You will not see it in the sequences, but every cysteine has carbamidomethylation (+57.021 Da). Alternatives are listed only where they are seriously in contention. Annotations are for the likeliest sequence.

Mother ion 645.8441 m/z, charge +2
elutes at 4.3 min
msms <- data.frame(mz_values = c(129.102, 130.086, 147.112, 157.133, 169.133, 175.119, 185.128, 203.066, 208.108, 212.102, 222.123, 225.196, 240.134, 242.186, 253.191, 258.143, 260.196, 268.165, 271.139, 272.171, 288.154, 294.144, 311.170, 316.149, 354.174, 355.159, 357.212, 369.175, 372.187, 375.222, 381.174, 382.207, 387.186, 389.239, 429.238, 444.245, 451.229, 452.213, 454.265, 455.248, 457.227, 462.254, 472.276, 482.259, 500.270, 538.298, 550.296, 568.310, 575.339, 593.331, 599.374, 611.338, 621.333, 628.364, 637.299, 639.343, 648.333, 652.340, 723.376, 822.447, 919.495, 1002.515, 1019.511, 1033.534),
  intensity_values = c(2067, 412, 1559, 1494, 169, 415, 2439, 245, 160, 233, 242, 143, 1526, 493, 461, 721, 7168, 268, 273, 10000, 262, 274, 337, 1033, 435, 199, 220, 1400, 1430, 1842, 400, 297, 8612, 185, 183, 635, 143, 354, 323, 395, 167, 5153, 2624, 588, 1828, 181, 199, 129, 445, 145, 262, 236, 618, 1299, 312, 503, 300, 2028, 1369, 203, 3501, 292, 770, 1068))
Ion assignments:
175.12 y1 +R
272.17 y2 +P
652.34 y6
723.38 y7 +A
822.45 y8 +V
919.50 y9 +P
1033.53 y10 +N
258.14 b2 +EK
372.19 b3 +N
568.31 b5 +PV
639.34 b6 +A
1019.51 b10
240.13 b2-H2O
354.17 b3-H2O
355.16 b3-NH3
451.23 b4-H2O
452.21 b4-NH3
550.30 b5-H2O
621.33 b6-H2O
311.17 b6-H2O²⁺
268.17 PVA internal
381.17 PAPD internal
382.21 NPVA internal
Proposed peptides:
1) EKNPVAPAPDPR (almost certain)
Bond coverage: 7 of 11 | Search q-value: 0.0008 | Neutral mass: 1289.674 Da | Residues the ladder does not order: E1-K2, P7-D10

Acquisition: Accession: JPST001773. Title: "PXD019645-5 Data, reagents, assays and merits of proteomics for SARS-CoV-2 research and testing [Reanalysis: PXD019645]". Cleaved with trypsin. Data acquired on Orbitrap Fusion Lumos.